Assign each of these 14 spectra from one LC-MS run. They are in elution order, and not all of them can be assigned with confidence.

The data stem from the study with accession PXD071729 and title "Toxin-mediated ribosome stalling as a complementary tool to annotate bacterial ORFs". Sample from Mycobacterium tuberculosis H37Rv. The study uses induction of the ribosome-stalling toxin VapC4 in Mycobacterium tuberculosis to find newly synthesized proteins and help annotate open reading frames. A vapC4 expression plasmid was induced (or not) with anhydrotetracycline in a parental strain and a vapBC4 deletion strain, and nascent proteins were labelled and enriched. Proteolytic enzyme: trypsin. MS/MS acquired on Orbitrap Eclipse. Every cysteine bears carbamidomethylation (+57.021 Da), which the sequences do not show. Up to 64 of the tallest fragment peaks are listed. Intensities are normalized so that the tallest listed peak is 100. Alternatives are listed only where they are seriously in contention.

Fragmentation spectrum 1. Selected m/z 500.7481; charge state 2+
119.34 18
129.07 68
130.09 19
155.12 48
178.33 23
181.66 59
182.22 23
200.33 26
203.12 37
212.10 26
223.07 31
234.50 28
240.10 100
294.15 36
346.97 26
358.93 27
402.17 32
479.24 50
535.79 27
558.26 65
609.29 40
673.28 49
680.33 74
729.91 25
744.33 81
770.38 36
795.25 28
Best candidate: VMGAAEHTGK
Estimated confidence: 60%
Other candidates: none of these (confidence 40%)
Ions assigned:
| m/z | ion |
|---|---|
| 203.12 | a2 |
| 770.38 | y8 |
| 130.09 | y1-NH3 |

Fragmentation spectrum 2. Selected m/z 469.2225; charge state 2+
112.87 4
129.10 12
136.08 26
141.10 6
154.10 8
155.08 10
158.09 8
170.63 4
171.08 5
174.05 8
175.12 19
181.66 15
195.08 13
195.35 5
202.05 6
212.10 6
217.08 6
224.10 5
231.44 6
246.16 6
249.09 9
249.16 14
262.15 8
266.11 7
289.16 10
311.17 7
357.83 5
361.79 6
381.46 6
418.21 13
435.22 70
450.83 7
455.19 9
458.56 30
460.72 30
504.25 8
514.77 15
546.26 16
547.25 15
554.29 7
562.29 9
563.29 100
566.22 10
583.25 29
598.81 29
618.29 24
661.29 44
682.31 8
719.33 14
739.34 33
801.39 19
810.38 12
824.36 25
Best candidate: IYDNGEAR
Estimated confidence: 90%
Monoisotopic mass: 936.4301 Da; Source protein: Probable conserved transmembrane protein alanine and leucine rich (Rv3779, P72045); Taxon: Mycobacterium tuberculosis; Residues whose order the peaks leave open: N4-E6
Ions assigned:
| m/z | ion |
|---|---|
| 661.29 | y6 |
| 136.08 | Imm-Y |
| 824.36 | y7 |
| 175.12 | y1 |
| 546.26 | y5 |
| 249.16 | a2 |
| 158.09 | y1-NH3 |
| 246.16 | y2 |

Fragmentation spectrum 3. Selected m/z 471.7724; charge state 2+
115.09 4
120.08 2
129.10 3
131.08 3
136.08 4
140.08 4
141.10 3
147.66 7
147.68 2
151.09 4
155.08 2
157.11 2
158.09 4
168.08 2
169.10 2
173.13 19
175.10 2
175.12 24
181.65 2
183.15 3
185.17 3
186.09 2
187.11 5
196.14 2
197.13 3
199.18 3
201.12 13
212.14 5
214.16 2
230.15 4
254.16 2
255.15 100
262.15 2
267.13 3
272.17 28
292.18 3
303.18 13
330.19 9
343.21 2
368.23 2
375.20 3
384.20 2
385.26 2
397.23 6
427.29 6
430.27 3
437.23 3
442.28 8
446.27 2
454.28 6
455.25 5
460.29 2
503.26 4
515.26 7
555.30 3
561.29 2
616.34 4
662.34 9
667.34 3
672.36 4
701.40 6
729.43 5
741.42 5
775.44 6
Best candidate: SLGSGVGLPR
Estimated confidence: 65%
Other candidates: none of these (confidence 35%)
Ions assigned:
| m/z | ion |
|---|---|
| 255.15 | y2-NH3 |
| 272.17 | y2 |
| 175.12 | y1 |
| 173.13 | a2 |
| 201.12 | b2 |
| 442.28 | y4 |
| 158.09 | y1-NH3 |
| 230.15 | a3 |
| 157.11 | y1-H2O |
| 385.26 | y3 |
| 368.23 | y3-NH3 |
| 254.16 | y2-H2O |

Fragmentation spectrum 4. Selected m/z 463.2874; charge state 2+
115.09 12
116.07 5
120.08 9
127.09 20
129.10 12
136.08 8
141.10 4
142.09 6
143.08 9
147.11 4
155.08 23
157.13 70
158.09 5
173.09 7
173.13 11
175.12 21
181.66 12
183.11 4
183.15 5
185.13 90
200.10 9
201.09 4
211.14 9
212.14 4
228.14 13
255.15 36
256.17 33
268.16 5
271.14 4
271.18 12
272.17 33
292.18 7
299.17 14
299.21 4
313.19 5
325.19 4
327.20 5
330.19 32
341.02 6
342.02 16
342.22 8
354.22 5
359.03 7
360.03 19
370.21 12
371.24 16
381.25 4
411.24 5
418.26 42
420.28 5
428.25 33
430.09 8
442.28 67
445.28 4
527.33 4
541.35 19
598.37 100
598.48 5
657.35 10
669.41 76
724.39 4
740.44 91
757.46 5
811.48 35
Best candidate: unidentified
Some peaks fit a peptide that may have been co-isolated: LAAAGVAVPR, 2+, precursor 462.79. Ions: y1 175.12, b2 185.13, b3 256.17, y2 272.17, b4 327.20, y3 371.24, y4 442.28, y5 541.35, y6 598.37, y7 669.41, y8 740.44, y9 811.48

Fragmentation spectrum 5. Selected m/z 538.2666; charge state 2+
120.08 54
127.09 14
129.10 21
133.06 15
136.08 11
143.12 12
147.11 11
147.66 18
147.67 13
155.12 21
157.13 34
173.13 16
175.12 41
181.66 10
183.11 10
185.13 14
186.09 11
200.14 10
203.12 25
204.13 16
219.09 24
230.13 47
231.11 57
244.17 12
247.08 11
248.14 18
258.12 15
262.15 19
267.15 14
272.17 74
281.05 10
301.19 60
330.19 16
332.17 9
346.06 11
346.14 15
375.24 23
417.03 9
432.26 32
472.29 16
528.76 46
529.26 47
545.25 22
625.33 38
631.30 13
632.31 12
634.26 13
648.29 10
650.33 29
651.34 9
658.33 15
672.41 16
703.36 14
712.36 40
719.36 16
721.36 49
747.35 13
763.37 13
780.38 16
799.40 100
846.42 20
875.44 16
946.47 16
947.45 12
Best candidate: unassigned
Some peaks fit a peptide that may have been co-isolated: QFSSSYLSR, 2+, precursor 537.76. Ions: y1 175.12, y2 262.15, y3 375.24, y5 625.33, y6 712.36, y7 799.40, y8 946.47

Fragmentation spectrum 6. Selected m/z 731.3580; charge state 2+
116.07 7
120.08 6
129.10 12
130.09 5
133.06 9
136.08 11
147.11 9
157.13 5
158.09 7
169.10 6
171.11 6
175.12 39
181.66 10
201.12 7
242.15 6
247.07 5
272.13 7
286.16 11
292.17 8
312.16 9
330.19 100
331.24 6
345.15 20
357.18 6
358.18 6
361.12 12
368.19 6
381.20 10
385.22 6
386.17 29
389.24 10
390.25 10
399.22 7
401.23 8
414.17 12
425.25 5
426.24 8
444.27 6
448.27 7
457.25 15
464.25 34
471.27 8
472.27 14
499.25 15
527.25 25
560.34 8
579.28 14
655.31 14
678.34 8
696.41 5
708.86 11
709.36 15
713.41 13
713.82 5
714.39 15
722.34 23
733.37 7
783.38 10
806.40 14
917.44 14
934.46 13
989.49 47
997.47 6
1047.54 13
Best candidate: unknown

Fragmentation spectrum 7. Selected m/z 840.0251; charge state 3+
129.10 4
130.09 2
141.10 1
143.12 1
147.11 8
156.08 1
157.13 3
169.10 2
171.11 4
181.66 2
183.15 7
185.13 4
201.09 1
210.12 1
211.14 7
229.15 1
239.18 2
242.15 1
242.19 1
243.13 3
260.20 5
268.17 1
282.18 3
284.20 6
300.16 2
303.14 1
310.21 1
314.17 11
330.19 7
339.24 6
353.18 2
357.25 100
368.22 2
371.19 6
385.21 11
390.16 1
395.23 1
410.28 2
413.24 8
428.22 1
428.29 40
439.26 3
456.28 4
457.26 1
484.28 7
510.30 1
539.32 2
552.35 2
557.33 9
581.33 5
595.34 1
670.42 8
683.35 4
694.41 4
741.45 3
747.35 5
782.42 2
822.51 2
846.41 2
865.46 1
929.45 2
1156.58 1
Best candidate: no confident match

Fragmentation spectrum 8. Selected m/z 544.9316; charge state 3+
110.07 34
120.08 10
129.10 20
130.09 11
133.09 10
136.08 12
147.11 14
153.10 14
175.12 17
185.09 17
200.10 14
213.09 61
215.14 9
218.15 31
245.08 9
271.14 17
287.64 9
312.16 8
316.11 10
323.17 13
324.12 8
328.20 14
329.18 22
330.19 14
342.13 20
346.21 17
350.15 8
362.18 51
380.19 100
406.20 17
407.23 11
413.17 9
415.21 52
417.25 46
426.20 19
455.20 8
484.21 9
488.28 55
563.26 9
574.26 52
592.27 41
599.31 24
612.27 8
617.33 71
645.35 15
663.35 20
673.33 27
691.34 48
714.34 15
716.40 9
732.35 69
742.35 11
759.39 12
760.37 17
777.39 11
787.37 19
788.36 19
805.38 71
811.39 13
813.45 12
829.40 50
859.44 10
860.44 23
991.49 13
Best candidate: unassigned
Some peaks fit a peptide that may have been co-isolated: ELHPDVNPDEAAQAK, 3+, precursor 545.27. Ions: y1 147.11, y2 218.15, y3 346.21, b3 380.19, y4 417.25, y5 488.28, b5 592.27, y6 617.33, b6 691.34, y7 732.35, b7 805.38, y8 829.40

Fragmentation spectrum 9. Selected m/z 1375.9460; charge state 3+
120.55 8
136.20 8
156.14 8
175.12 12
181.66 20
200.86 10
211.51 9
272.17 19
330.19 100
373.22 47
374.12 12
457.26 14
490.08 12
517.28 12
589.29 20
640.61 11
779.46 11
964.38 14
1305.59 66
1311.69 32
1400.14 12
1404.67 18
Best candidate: no reliable match

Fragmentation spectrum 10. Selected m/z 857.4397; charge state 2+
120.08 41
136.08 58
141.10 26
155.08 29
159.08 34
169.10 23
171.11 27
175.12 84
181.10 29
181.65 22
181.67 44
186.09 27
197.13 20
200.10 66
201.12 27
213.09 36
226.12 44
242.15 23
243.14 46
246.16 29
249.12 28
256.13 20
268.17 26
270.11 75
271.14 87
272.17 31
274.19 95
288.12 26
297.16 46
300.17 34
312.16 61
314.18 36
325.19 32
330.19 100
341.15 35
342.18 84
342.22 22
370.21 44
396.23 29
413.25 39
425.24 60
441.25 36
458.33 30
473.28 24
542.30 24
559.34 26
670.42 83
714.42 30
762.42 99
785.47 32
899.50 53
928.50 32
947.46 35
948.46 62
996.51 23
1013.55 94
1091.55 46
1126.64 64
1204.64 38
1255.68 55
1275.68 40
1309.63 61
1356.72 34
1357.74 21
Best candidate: no peptide assigned

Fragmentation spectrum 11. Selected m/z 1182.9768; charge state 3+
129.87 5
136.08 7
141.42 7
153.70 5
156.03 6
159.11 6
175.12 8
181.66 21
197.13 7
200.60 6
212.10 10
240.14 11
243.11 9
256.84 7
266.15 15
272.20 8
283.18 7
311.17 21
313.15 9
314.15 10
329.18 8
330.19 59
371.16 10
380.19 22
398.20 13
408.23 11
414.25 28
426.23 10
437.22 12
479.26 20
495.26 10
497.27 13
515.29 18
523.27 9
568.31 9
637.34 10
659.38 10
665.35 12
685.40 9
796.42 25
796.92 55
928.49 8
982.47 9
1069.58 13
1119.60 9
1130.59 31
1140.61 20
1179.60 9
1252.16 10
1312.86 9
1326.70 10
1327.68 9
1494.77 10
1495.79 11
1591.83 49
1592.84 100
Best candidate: no confident match
Some peaks fit a peptide that may have been co-isolated: AASVGSLSVPPAWAAANQAVTPAAR, 2+, precursor 1182.13. Ions: y1 175.12, b4 329.18, y4 414.25, y5 515.29, y7 685.40, y12 1140.61, y13 1326.70, y15 1494.77, y16 1591.83

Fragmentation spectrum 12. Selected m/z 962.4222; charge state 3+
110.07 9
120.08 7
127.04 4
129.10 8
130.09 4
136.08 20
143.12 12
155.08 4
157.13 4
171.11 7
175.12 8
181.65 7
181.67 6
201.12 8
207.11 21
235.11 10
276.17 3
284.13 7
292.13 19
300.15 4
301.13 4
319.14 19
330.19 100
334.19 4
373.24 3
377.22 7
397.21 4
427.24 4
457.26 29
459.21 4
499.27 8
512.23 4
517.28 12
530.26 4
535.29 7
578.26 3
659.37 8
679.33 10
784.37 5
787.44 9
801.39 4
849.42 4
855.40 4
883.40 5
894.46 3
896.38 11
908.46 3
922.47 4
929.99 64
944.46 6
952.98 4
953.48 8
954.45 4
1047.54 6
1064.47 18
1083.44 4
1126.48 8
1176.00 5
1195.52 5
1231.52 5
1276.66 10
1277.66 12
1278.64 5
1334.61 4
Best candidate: not identified

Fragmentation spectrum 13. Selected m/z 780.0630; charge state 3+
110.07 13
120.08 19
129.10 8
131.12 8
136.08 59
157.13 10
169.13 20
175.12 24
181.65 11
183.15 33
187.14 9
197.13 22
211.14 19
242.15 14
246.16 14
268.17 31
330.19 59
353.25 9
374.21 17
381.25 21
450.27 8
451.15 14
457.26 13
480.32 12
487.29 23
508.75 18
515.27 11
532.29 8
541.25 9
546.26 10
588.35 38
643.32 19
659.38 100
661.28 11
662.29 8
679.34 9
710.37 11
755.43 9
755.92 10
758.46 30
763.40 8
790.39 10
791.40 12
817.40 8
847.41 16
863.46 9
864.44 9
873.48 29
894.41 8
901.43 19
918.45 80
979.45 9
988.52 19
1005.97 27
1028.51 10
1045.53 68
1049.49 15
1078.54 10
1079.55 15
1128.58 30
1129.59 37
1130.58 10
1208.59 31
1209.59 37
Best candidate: not identified
Some peaks fit a peptide that may have been co-isolated: TLYHQFGAPLYGDDVATLQAR, 3+, precursor 779.39. Ions: y1 175.12, y2 246.16, y3 374.21, y5 588.35, b5 643.32, y6 659.38, y7 758.46, b6 790.39, b7 847.41, y8 873.48, b8 918.45, y10 1045.53, b10 1128.58, y11 1208.59

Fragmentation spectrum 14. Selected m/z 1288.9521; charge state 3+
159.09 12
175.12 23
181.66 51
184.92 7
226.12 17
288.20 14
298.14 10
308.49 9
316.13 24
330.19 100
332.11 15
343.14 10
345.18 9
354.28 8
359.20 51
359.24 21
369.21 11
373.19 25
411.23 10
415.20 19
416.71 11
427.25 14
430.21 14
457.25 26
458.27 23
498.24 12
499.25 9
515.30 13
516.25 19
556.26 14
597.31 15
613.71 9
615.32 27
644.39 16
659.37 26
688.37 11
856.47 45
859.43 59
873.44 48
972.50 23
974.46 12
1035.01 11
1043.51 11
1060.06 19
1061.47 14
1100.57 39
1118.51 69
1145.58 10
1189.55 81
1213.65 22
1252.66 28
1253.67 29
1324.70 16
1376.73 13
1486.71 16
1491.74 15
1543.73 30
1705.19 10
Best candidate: GNCFIFADGAAAVVVGETPFQGIGPTVAGSDGEQADAIR
Estimated confidence: 90%
Monoisotopic mass: 3863.8425 Da; Source protein: Mycobacterial beta-ketoacyl-[acyl-carrier-protein] synthase III (fabH, P9WNG3); Taxon: Mycobacterium tuberculosis; Residues whose order the peaks leave open: G1-C3, F4-T18, P19-I23, P25-V27, G32-D36
Ions assigned:
| m/z | ion |
|---|---|
| 1189.55 | y12 |
| 1118.51 | y11 |
| 859.43 | y8 |
| 1543.73 | y16 |
| 373.19 | int. PFQ |
| 175.12 | y1 |
| 359.24 | y3 |
| 1486.71 | y15 |
| 332.11 | b3 |
| 1061.47 | y10 |
| 430.21 | int. PFQG |
| 288.20 | y2 |
| 974.46 | y9 |
| 1043.51 | y21++ |
| 1035.01 | y21-NH3++ |
Another precursor seems to contribute: TVWEVVSDGLDYIQVGQTEVPSR, 2+, precursor 1289.15. Ions: y3 359.20, b4 516.25, y6 688.37, y8 873.44, y10 1100.57, y11 1213.65, y13 1491.74